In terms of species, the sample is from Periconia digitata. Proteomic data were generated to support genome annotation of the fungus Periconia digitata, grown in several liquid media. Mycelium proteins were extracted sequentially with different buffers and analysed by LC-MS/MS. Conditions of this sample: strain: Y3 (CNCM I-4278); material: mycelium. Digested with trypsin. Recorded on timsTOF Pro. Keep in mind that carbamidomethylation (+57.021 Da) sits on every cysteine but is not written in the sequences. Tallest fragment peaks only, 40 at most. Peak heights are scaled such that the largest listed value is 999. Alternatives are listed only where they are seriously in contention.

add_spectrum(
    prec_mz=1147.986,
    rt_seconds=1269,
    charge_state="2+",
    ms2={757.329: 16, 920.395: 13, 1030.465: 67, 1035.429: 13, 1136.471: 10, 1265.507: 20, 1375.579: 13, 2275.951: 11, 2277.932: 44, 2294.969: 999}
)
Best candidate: ALAEENEYDTEPNDEGEIEK (confidence 0.90)
Elemental formula: C95H143N23O43 | Calculated mass: 2293.9710 Da | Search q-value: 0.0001 | Observed mass: 2293.957 Da | Stretches of unproven order: A1-E7, P12-K20
Labelled peaks:
mz,ion
2294.969,prec
1030.465,y9
1265.507,b11
757.329,b7
920.395,b8
1375.579,y12
1035.429,b9
1136.471,b10